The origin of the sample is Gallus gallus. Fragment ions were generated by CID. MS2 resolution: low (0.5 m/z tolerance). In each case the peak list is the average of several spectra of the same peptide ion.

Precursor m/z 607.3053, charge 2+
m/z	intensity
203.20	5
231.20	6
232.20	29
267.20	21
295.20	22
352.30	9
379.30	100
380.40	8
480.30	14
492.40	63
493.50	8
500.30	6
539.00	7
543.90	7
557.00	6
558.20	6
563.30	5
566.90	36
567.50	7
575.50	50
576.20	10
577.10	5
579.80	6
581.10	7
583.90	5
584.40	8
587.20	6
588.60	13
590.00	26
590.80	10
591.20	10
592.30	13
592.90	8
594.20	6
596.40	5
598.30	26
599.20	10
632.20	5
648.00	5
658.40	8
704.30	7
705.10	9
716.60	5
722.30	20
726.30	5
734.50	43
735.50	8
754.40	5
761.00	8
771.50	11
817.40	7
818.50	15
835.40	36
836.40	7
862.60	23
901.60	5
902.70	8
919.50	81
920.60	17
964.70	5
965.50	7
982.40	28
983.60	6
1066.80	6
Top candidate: M(ox)FGQELLFGR
Probability: 99%
Lower-ranked matches: none close
Formula: C55H84N14O15S
Calculated monoisotopic mass: 1212.5961 Da
Source protein: Vitellogenin-1 (VTG1, P87498)
Position in protein: 733-742
Order not fixed by the main ion series: M1-F2, E5-L6, G9-R10
Assignments: 232.20 -> y(2), 379.30 -> y(3), 492.40 -> y(4), 734.50 -> y(6), 862.60 -> y(7), 919.50 -> y(8), 295.20 -> b(2), 352.30 -> b(3), 480.30 -> b(4), 722.30 -> b(6), 835.40 -> b(7), 982.40 -> b(8), 901.60 -> y(8)-H2O, 592.30 -> b(5)-NH3, 704.30 -> b(6)-H2O, 817.40 -> b(7)-H2O, 818.50 -> b(7)-NH3, 965.50 -> b(8)-NH3, 267.20 -> a(2), 598.30 -> prec-H2O²⁺, 380.40 -> y(3) iso1, 493.50 -> y(4) iso1, 735.50 -> y(6) iso1, 836.40 -> b(7) iso1, 920.60 -> y(8) iso1, 983.60 -> b(8) iso1